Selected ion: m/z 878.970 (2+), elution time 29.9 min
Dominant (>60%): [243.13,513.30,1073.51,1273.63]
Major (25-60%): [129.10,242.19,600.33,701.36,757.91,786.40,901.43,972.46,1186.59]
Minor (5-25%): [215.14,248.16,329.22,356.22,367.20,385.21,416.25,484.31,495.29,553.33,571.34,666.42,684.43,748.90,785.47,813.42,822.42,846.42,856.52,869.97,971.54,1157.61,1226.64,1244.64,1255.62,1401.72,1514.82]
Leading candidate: IELKSITADGESPPATK
Probability: 0.99
Calculated monoisotopic mass: 1755.9254 Da | Bonds covered: 13 of 16 | Observed mass: 1755.925 Da | Stretches of unproven order: G10-E11, P14-A15, T16-K17
Marked peaks:
| m/z | ion |
|---|---|
| 1273.63 | y13 |
| 513.30 | y5 |
| 1073.51 | y11 |
| 243.13 | b2 |
| 757.91 | y15++ |
| 129.10 | y1-H2O |
| 701.36 | y14++ |
| 242.19 | int(LK) |
| 786.40 | y8 |
| 1186.59 | y12 |
| 972.46 | y10 |
| 600.33 | y6 |
| 901.43 | y9 |
| 869.97 | precursor-H2O++ |
| 571.34 | b5 |
| 356.22 | b3 |
| 1244.64 | b12 |
| 666.42 | b6-H2O |
| 1401.72 | y14 |
| 416.25 | y4 |
| 248.16 | y2 |
| 684.43 | b6 |
| 553.33 | b5-H2O |
| 971.54 | b9 |
| 215.14 | a2 |
| 484.31 | b4 |
| 785.47 | b7 |
| 495.29 | y5-H2O |
| 822.42 | y16++ |
| 1255.62 | y13-H2O |
| 1157.61 | b11 |
| 1226.64 | b12-H2O |
| 856.52 | b8 |
| 367.20 | int(PPAT) |
| 329.22 | int(LKS) |
| 748.90 | y15-H2O++ |
| 813.42 | y16-H2O++ |

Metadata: Sample conditions: run type: standard. The fragmentation method was HCD. The peptides are synthetic standards.